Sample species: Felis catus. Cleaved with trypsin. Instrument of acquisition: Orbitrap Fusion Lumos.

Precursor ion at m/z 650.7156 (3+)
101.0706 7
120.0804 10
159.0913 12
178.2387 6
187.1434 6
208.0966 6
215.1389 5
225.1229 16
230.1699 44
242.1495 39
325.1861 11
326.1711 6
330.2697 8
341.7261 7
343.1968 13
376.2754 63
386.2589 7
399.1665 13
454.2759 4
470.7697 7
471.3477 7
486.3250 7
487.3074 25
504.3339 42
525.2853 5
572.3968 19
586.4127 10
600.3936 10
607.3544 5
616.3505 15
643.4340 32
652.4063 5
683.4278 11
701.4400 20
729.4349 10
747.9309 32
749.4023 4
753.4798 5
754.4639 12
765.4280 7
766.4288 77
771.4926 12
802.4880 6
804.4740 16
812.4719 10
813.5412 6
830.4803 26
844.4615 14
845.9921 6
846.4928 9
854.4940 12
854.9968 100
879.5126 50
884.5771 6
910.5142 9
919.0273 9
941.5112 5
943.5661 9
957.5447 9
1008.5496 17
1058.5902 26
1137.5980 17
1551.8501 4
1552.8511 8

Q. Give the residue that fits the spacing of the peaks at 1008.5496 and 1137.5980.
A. The residue mass of glutamate (E) is 129.0426, which matches the gap of 129.0484.

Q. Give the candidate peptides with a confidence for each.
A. LQTLK(tmt)EELDFQK(tmt) [confident]

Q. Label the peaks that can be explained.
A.
101.0706: imm(Q)
120.0804: imm(F)
187.1434: internal TL-CO
215.1389: internal TL
225.1229: b2-NH3+
230.1699: tag ion
242.1495: b2+
325.1861: b3-H2O+
326.1711: b3-NH3+
343.1968: b3+
376.2754: y1+
471.3477: internal LK(tmt)
486.3250: y2-H2O+
487.3074: y2-NH3+
504.3339: y2+
572.3968: internal TLK(tmt)
600.3936: internal LK(tmt)E
616.3505: internal K(tmt)EE
701.4400: internal TLK(tmt)E
729.4349: internal LK(tmt)EE
747.9309: y8++
749.4023: y4-NH3+
766.4288: y4+
804.4740: y9++
813.5412: b5+
845.9921: y10-H2O++
846.4928: y10-H2O++ M+1
854.9968: y10++
879.5126: y5+
910.5142: y11-NH3++
919.0273: y11++
1008.5496: y6+
1137.5980: y7+